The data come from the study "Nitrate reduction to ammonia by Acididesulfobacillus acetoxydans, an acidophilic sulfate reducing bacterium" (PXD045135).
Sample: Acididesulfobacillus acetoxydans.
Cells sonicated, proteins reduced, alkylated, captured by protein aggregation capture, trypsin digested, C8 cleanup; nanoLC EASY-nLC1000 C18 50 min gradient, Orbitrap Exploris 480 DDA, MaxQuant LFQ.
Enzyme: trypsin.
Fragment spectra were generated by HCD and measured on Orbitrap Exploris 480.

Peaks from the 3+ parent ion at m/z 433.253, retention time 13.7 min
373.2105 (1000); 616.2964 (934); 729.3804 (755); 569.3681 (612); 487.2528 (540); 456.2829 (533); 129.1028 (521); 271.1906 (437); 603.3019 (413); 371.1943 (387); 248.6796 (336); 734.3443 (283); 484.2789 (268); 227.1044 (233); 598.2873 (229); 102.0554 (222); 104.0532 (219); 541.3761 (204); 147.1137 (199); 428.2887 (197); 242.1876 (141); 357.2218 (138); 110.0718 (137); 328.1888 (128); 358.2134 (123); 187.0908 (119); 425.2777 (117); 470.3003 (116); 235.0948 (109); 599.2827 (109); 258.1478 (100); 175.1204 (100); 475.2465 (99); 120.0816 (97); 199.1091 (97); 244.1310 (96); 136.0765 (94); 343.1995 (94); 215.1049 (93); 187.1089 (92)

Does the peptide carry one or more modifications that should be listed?
Modifications to report: none.

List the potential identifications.
IKDVIIENPEK, 99%

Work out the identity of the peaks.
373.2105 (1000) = y3; 616.2964 (934) = y5; 729.3804 (755) = y6; 569.3681 (612) = b5; 487.2528 (540) = y4; 456.2829 (533) = b4; 129.1028 (521) = y1-H2O; 271.1906 (437) = unknown; 603.3019 (413) = unknown; 371.1943 (387) = unknown; 248.6796 (336) = unknown; 734.3443 (283) = unknown; 484.2789 (268) = unknown; 227.1044 (233) = int(PE); 598.2873 (229) = y5-H2O; 102.0554 (222) = imm. E; 104.0532 (219) = unknown; 541.3761 (204) = a5; 147.1137 (199) = y1; 428.2887 (197) = a4; 242.1876 (141) = b2; 357.2218 (138) = unknown; 110.0718 (137) = unknown; 328.1888 (128) = int(DVI); 358.2134 (123) = unknown; 187.0908 (119) = unknown; 425.2777 (117) = unknown; 470.3003 (116) = unknown; 235.0948 (109) = unknown; 599.2827 (109) = unknown; 258.1478 (100) = y2-H2O; 175.1204 (100) = unknown; 475.2465 (99) = unknown; 120.0816 (97) = unknown; 199.1091 (97) = int(PE-CO); 244.1310 (96) = y4^2; 136.0765 (94) = unknown; 343.1995 (94) = int(KDV); 215.1049 (93) = int(DV); 187.1089 (92) = y3^2

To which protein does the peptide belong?
Cytochrome-c3 hydrogenase, gamma subunit (DEACI_4123, A0A8S0X7G8), residues 24 to 34.

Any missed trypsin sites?
Yes, 1; the enzyme did not cut after K2.